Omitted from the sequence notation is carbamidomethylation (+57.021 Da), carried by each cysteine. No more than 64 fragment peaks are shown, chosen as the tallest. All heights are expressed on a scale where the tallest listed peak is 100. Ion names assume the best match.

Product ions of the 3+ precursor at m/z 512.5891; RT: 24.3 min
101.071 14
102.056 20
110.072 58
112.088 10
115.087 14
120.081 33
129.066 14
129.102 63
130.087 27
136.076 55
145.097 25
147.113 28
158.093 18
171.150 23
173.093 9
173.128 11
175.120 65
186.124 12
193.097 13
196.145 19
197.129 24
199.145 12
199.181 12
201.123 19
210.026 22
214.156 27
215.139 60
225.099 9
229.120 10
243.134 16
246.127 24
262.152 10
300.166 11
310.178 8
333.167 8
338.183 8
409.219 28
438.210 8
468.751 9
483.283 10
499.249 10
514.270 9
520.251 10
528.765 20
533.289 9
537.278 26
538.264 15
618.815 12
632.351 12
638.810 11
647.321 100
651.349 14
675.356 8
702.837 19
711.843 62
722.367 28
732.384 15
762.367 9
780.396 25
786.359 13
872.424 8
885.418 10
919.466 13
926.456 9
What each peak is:
175.120	y1 +R
409.219	y3 +SF
538.264	y4 +E
651.349	y5 +L
780.396	y6 +E
468.751	y7^2 +R
537.278	y8^2 +H
618.815	y9^2 +Y
647.321	y10^2 +G
711.843	y11^2 +E
243.134	b2 +LE
885.418	b7
158.093	y1-NH3
520.251	y4-H2O
762.367	y6-H2O
919.466	y7-NH3
528.765	y8-NH3^2
638.810	y10-NH3^2
702.837	y11-H2O^2
215.139	a2
102.056	imm E
110.072	imm H
112.088	imm R-NH3
120.081	imm F
136.076	imm Y
Suggested sequence: LEGYHRELESFR, 90%
Modifications: none | Molecular formula: C68H102N20O21 | Monoisotopic mass: 1534.7528 Da | Mass error: -4.8 ppm | Explained intensity: 54% | Bonds covered: 10 of 11 | Residues whose order the peaks leave open: S10-F11

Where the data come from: Organism(s): Homo sapiens. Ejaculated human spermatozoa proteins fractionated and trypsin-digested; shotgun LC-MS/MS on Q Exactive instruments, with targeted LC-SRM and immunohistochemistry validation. Proteins were digested with trypsin. Fragmentation type: HCD.